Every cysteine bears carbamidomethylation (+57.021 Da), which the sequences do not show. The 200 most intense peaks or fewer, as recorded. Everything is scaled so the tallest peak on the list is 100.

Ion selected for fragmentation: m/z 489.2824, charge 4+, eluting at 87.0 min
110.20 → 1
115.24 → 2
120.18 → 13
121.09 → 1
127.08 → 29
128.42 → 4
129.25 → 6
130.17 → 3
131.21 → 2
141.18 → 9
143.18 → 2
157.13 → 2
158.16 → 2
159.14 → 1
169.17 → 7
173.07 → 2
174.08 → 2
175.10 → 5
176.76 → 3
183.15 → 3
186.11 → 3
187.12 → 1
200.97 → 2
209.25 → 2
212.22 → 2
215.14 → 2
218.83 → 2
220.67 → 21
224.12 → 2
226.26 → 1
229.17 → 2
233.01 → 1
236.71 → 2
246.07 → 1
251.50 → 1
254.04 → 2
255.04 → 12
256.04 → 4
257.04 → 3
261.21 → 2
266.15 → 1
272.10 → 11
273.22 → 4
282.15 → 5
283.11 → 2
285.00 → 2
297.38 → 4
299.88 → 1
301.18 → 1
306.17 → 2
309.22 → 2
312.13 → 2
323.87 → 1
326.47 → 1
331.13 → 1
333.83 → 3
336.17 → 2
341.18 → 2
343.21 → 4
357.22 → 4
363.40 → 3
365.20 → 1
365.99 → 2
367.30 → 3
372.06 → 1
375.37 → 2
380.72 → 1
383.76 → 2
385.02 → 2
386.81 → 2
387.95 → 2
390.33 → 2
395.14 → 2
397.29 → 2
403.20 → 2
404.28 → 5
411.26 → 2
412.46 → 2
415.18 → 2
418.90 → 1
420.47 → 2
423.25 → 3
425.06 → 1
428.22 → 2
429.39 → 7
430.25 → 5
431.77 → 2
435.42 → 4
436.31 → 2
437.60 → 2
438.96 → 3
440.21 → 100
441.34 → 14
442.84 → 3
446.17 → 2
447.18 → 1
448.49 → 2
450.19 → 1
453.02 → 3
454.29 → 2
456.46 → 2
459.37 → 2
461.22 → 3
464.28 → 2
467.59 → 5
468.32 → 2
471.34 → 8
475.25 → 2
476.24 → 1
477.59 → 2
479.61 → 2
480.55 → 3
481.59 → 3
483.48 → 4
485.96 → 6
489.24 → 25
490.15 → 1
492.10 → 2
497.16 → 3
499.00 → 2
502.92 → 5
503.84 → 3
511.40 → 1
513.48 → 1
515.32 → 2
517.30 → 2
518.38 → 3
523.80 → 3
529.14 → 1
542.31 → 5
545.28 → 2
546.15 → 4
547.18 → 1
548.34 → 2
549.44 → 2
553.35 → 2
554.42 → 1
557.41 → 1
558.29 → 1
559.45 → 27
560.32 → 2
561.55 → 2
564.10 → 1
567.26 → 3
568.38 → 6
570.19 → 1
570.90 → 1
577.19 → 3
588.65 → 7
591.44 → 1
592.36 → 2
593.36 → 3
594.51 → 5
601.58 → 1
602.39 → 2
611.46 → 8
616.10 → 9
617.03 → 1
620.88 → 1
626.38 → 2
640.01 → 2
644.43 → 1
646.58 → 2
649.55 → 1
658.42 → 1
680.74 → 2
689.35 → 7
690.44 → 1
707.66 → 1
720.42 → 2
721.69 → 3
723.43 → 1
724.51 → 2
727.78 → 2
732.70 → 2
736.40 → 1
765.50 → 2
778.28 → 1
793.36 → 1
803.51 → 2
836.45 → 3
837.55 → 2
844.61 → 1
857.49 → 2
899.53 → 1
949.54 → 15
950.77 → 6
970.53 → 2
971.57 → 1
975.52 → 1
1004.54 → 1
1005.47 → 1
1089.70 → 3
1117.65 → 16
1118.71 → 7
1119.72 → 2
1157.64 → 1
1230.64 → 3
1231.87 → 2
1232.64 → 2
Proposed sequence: FGAYHIFLPALLK[Carbamyl]PAPR [0.90]
Modified residues: carbamylation on K13
Chemical formula: C96H144N24O20
Theoretical neutral mass: 1953.0989 Da
Intensity explained: 36%
Cleavages seen: 10 of 16
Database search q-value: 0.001
Residues the ladder does not order: F1-I6, P9-A10
Interpreted peaks: 120.18 is Imm-F, 175.10 is y1+, 220.67 is y4++, 255.04 is y2-NH3+, 272.10 is y2+, 343.21 is y3+, 440.21 is y4+, 441.34 is y4+ 13C, 559.45 is b10++, 611.46 is y5+, 616.10 is b11++, 689.35 is b6+, 690.44 is b6+ 13C, 724.51 is y6+, 836.45 is b7+, 949.54 is b8+, 1117.65 is b10+, 1230.64 is b11+

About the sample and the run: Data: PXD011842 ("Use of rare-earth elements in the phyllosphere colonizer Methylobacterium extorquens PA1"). This one is from Methylorubrum extorquens PA1. Experimental condition: strain: PA1; material: bacterial cells. Protease for the digest: trypsin. The spectra come from Orbitrap Fusion, and fragmentation was by HCD. The fragment scans are low resolution (about ±0.5 m/z).